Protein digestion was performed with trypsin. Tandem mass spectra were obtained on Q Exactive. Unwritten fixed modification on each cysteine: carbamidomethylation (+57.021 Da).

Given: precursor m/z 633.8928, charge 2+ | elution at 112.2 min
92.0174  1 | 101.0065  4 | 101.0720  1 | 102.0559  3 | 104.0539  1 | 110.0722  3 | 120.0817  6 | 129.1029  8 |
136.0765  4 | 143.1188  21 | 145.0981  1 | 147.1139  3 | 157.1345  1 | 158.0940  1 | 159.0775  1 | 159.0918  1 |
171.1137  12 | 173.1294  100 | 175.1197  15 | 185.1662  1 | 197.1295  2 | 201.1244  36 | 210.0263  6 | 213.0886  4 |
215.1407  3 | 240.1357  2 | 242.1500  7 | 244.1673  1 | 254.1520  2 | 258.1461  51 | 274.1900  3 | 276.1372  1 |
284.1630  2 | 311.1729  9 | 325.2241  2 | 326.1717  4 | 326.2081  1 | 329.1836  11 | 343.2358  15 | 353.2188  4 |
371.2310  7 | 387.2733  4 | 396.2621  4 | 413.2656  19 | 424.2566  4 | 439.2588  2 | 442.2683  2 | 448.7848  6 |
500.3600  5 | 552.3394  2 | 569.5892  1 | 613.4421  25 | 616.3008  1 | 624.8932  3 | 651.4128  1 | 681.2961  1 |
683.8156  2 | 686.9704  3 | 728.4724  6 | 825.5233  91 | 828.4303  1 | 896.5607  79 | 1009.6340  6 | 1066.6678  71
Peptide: SIGIAPDILLVR
Assignment confidence: 0.99
Elemental formula: C58H103N15O16; Theoretical neutral mass: 1265.7707 Da; Precursor mass error: +0.3 ppm; Explained intensity: 85%; Bond coverage: 10 of 11; Neutral mass: 1265.771 Da; Order not shown by the fragments: S1-I2
Marked peaks:
mz,ion
173.1294,a(2)
825.5233,y(7)
896.5607,y(8)
1066.6678,y(10)
258.1461,b(3)
201.1244,b(2)
613.4421,y(5)
143.1188,internal-IG-CO
413.2656,y(7) 2+
343.2358,a(4)
175.1197,y(1)
171.1137,internal-IG
371.2310,b(4)
242.1500,internal-GIA
448.7848,y(8) 2+
728.4724,y(6)
500.3600,y(4)
424.2566,b(5)-H2O
326.1717,internal-PDI
213.0886,internal-PD
387.2733,y(3)
353.2188,b(4)-H2O
624.8932,p-H2O 2+
274.1900,y(2)
439.2588,internal-PDIL
240.1357,b(3)-H2O
552.3394,internal-PDILL
442.2683,b(5)
158.0940,y(1)-NH3
651.4128,internal-PDILLV